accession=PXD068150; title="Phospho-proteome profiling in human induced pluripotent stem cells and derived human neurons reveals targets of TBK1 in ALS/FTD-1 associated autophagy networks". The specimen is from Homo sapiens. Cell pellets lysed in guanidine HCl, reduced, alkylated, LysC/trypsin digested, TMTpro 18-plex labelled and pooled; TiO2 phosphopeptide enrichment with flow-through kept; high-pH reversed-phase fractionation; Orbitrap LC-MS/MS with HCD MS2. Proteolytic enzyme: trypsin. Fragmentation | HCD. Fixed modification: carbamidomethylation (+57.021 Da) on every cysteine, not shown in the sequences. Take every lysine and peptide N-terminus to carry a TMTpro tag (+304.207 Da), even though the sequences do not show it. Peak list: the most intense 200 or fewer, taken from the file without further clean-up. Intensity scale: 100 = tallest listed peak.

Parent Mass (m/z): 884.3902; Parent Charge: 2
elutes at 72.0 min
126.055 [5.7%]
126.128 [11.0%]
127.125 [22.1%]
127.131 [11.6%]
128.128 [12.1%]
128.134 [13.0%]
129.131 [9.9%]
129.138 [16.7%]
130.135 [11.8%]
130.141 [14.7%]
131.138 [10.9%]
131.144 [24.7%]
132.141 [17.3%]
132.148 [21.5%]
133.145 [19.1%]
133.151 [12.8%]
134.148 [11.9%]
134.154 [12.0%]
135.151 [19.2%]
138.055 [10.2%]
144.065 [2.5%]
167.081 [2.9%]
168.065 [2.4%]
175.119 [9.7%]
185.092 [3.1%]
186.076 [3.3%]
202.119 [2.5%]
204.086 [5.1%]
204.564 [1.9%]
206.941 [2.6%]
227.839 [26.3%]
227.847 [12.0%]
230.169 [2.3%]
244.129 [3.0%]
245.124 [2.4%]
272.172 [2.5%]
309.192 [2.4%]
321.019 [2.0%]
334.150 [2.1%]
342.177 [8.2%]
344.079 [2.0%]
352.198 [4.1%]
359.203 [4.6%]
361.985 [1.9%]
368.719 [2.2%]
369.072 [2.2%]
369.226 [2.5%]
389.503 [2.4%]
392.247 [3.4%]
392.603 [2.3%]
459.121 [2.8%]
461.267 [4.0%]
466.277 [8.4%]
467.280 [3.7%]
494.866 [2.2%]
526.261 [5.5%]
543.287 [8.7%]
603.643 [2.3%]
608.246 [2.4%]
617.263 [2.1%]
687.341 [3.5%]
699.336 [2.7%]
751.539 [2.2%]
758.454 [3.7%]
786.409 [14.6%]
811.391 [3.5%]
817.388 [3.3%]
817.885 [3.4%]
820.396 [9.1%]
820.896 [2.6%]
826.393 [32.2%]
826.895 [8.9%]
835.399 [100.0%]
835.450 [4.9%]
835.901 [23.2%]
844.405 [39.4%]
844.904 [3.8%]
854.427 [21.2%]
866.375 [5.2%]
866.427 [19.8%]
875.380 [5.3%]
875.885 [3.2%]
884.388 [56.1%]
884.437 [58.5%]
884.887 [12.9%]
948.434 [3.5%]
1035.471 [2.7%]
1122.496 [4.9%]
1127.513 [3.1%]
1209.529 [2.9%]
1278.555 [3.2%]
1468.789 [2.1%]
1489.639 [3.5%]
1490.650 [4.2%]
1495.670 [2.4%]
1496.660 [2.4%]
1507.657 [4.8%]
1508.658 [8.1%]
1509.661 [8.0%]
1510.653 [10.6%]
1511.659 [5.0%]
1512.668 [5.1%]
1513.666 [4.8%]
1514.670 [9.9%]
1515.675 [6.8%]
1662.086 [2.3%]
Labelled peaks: 175.12 is y1, 359.20 is y3, 543.29 is y5, 687.34 is y7, 948.43 is y10, 1035.47 is y11, 1122.50 is y12, 1209.53 is y13, 392.25 is b1, 245.12 is y2-17, 342.18 is y3-17, 526.26 is y5-17, 1278.56 is y14-98, 461.27 is b2-98, 1127.51 is b10-98, 1495.67 is b14-98, 835.40 is precursor-98^2, 875.38 is precursor-18^2, 884.39 is precursor^2, 126.13 is reporter ion, 127.13 is reporter ion, 127.13 is reporter ion, 128.13 is reporter ion, 128.13 is reporter ion, 129.13 is reporter ion, 129.14 is reporter ion, 130.14 is reporter ion, 130.14 is reporter ion, 131.14 is reporter ion, 131.14 is reporter ion, 132.14 is reporter ion, 132.15 is reporter ion, 133.15 is reporter ion, 133.15 is reporter ion, 134.15 is reporter ion, 134.15 is reporter ion, 135.15 is reporter ion, 835.90 is precursor-98^2+i, 875.89 is precursor-18^2+i, 884.89 is precursor^2+i
Peptide: SS[+79.9663]SSSSSSGSPSPSR
ID confidence: very likely
Other possibilities: SSS[+79.9663]SSSSSGSPSPSR, long shot
Modifications: phosphorylation on S2 | Calculated mass: 1766.7645 Da | Intensity explained: 55% | Bond coverage: 9 of 14 | Protein: RNA-binding protein with serine-rich domain 1 (RNPS1, Q15287) | Organism: Homo sapiens | Observed mass: 1766.766 Da | Order not shown by the fragments: G9-S10, P11-S12, P13-S14